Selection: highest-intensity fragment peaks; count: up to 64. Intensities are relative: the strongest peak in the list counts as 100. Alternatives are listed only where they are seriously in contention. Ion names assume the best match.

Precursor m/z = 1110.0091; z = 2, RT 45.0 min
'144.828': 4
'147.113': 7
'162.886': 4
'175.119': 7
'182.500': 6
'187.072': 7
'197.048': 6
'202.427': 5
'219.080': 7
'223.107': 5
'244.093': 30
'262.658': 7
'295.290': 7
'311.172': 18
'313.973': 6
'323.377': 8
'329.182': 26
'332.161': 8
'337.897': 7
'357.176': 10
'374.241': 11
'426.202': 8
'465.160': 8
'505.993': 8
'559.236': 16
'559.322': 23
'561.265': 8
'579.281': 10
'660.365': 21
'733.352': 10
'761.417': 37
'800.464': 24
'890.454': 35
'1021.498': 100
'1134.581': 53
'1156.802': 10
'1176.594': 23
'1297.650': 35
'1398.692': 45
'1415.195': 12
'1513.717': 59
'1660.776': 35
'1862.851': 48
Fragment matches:
147.113: y1 +K
374.241: y3 +NL
559.322: y5 +GQ
660.365: y6 +T
761.417: y7 +T
890.454: y8 +E
1021.498: y9 +M
1134.581: y10 +I
1297.650: y11 +Y
1398.692: y12 +T
1513.717: y13 +D
1660.776: y14 +F
1862.851: y16 +SD
187.072: b2 +AD
244.093: b3 +G
357.176: b4 +L
559.236: b6 +SD
426.202: b5-H2O
329.182: a4
465.160: SDFD internal
First choice: ADGLSDFDTYIMETTGQNLK
Estimated probability: 99%
Chemical formula: C95H147N23O36S | Error: -2.9 ppm | Backbone bonds with an ion: 15 of 19 | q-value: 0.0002

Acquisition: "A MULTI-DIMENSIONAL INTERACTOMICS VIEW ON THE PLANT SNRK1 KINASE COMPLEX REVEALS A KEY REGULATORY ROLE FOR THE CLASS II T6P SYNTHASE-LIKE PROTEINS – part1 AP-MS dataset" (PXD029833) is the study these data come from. The sample material stems from Arabidopsis thaliana. Digested with trypsin.